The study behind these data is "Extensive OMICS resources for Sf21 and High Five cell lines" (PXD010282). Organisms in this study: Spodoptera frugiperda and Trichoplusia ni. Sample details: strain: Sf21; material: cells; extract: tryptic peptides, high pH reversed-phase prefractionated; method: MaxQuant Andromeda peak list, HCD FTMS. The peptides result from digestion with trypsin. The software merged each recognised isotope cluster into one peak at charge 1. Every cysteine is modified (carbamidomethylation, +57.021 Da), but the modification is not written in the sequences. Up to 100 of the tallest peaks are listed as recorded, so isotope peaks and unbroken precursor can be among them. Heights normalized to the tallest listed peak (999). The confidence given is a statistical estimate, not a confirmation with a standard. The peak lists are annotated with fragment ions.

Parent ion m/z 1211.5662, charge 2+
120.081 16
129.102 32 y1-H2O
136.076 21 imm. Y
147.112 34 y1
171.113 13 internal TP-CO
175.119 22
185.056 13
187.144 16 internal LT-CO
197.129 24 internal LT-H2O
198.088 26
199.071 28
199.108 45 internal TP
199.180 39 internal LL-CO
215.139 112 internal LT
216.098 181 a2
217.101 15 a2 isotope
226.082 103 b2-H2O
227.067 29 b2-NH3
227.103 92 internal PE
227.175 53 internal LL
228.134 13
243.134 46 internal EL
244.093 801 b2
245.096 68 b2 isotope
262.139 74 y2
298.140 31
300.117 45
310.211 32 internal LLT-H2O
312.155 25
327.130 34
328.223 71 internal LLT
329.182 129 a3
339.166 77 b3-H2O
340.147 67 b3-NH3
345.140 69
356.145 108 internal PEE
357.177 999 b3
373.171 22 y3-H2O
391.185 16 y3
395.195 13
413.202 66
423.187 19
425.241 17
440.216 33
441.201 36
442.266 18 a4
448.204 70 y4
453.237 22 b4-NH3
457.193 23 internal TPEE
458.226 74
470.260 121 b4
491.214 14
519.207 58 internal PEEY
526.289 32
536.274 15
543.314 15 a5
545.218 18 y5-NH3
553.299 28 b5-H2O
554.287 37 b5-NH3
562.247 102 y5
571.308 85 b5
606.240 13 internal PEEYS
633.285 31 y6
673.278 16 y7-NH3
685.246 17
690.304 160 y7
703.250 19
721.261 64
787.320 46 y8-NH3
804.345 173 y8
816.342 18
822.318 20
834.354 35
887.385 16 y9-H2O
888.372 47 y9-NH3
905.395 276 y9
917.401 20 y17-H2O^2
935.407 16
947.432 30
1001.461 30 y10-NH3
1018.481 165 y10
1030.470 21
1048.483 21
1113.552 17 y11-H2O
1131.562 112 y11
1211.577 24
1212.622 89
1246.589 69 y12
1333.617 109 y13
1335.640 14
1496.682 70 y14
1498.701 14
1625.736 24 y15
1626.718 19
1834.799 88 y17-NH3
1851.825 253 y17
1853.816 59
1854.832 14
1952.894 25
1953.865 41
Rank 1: NELLTPEEYSDLLTNGANGEDK [high, 99%]
Modified residues: none | Elemental formula: C102H160N26O42 | Monoisotopic mass: 2421.1183 Da | Precursor mass error: -0.2 ppm | Share of listed intensity explained: 82% | Cleavages seen: 19 of 21 | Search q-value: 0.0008 | From protein: Protein Abitram (LOC118278203, A0A9R0DH71) | Observed mass: 2421.118 Da | Order not shown by the fragments: N1-E2, P6-E7